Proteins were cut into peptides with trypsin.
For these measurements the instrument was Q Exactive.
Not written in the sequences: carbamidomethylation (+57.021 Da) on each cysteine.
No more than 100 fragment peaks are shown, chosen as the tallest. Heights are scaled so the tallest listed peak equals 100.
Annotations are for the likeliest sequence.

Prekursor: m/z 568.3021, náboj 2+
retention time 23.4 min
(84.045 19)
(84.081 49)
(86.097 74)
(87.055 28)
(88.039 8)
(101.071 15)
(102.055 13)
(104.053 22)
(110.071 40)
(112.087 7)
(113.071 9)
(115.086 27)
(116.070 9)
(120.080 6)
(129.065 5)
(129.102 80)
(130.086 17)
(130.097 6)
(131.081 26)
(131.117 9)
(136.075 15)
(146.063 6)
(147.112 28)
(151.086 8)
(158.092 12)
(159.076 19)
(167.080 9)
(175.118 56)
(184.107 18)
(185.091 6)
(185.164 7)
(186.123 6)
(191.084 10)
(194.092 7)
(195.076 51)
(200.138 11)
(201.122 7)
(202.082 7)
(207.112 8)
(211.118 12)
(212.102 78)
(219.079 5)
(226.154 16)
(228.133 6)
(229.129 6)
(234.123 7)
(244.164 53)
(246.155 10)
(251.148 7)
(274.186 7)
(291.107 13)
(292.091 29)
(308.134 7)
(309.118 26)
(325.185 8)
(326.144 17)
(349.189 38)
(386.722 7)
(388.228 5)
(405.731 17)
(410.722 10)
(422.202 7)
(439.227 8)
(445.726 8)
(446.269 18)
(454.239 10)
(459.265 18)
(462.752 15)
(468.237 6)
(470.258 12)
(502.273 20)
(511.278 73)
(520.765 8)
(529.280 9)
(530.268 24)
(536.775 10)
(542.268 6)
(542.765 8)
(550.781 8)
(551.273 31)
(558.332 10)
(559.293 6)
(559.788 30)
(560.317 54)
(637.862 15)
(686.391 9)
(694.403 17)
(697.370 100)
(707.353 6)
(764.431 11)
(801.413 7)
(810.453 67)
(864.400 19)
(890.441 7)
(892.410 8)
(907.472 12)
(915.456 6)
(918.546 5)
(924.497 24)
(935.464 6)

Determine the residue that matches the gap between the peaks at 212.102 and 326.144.
The gap amounts to 114.042; the matching residue is asparagine (N) at residue mass 114.043.

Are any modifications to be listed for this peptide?
None.

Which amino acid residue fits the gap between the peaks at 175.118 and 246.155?
For a gap of 71.037, the match is alanine (A), with residue mass 71.037.

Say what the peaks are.
175.12 y1 +R, 246.16 y2 +A, 446.27 y4 +SL, 560.32 y5 +N, 697.37 y6 +H, 349.19 y6^2, 810.45 y7 +L, 405.73 y7^2, 924.50 y8 +N, 462.75 y8^2, 511.28 y9^2 +P, 212.10 b2 +NP, 326.14 b3 +N, 439.23 b4 +L, 890.44 b8, 445.73 b8^2, 158.09 y1-NH3, 229.13 y2-NH3, 907.47 y8-NH3, 454.24 y8-NH3^2, 502.27 y9-H2O^2, 194.09 b2-H2O, 195.08 b2-NH3, 308.13 b3-H2O, 309.12 b3-NH3, 422.20 b4-NH3, 87.06 a1, 184.11 a2, 559.29 prec-H2O^2, 559.79 prec-NH3^2, 200.14 int(NL-CO), 201.12 int(SL), 202.08 int(NS), 228.13 int(NL), 251.15 int(LH), 325.19 int(PNL), 86.10 immonium L/I, 110.07 immonium H, 112.09 immonium R-NH3

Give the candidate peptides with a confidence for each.
NPNLHNSLAR
ID confidence: firm, 99%
Other contenders: none
Probable second peptide in the scan: MSNDQVANVR (2+), giving 219.08 b2, 274.19 y2, 388.23 y3, 459.27 y4, 558.33 y5, 686.39 y6, 801.41 y7, 915.46 y8